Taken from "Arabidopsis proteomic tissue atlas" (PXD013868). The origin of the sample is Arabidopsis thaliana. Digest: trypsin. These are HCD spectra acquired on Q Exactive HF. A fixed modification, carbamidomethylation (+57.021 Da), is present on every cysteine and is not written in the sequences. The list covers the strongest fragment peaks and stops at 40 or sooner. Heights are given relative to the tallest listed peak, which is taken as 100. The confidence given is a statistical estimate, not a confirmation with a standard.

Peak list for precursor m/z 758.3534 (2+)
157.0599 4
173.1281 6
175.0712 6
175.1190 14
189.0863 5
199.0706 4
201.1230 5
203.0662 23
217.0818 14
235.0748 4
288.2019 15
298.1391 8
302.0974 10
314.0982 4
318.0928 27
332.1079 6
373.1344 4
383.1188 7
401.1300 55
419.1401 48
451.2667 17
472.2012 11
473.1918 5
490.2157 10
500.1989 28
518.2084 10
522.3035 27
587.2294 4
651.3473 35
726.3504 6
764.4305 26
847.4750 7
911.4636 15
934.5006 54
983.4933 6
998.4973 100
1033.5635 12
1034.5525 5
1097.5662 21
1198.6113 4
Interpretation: SDDTVSM(ox)IEAYLR
Certainty: almost certain
Modifications: oxidation on M7
Error: -0.0 ppm
Intensity explained: 90%
Bonds covered: 11 of 12
From protein: Aconitate hydratase 1 (ACO1, Q42560)
Species: Arabidopsis thaliana
Neutral mass: 1514.692 Da
Stretches of unproven order: S1-D2
Fragment assignments:
998.4973	y8
401.1300	b4-H2O
934.5006	y8-CH4SO
419.1401	b4
651.3473	y5
500.1989	b5-H2O
522.3035	y4
318.0928	b3
764.4305	y6
203.0662	b2
1097.5662	y9
451.2667	y3
288.2019	y2
911.4636	y7
175.1190	y1
217.0818	DT internal
1033.5635	y9-CH4SO
518.2084	b5
490.2157	a5
332.1079	DDT internal
175.0712	a2
173.1281	TV-CO internal
726.3504	prec-CH4SO^2+
189.0863	DT-CO internal
201.1230	TV internal
587.2294	b6-H2O
199.0706	DT-H2O internal
314.0982	DDT-H2O internal
235.0748	SM(ox) internal
1198.6113	y10